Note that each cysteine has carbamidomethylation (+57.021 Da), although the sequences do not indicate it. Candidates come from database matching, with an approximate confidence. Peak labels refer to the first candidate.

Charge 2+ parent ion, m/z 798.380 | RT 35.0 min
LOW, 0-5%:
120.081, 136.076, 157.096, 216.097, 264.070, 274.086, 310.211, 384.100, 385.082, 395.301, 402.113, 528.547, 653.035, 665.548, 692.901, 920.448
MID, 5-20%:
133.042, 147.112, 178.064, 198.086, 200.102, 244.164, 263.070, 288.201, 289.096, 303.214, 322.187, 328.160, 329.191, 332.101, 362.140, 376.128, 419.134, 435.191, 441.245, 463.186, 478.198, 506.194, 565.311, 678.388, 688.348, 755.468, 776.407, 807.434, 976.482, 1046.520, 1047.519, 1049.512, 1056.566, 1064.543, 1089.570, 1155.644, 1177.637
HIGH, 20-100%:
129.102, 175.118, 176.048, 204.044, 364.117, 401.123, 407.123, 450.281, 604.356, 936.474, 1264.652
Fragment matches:
- 147.112: y1
- 303.214: y2
- 450.281: y3
- 565.311: y4
- 678.388: y5
- 807.434: y6
- 936.474: y7
- 1064.543: y8
- 1264.652: y10
- 204.044: b1
- 332.101: b2
- 419.134: b3
- 129.102: y1-H2O
- 1046.520: y8-H2O
- 1047.519: y8-NH3
- 688.348: y11-NH3^2
- 401.123: b3-H2O
- 176.048: a1
- 120.081: immonium F
- 133.042: immonium C(cam)
Peptide: (carb)-CQSLQEELDFRK (99%)
Chemical formula: C66H106N20O24S
Calculated monoisotopic mass: 1594.7410 Da
Intensity explained: 42%
Cleavages seen: 11 of 11
Source protein: Lamin-B2 (LMNB2, Q03252)
Position in protein: 212-223
Organism: Homo sapiens
Order taken from the database: none

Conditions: The sample derives from Homo sapiens. Sample details: material: lung tissue; clinical group: lung squamous cell carcinoma tumor; method: label-free LC-MS/MS, Q Exactive, basic reversed-phase fractionation; fraction: bRPLC fraction 07. Protease for the digest: trypsin. Which fragmentation method? HCD.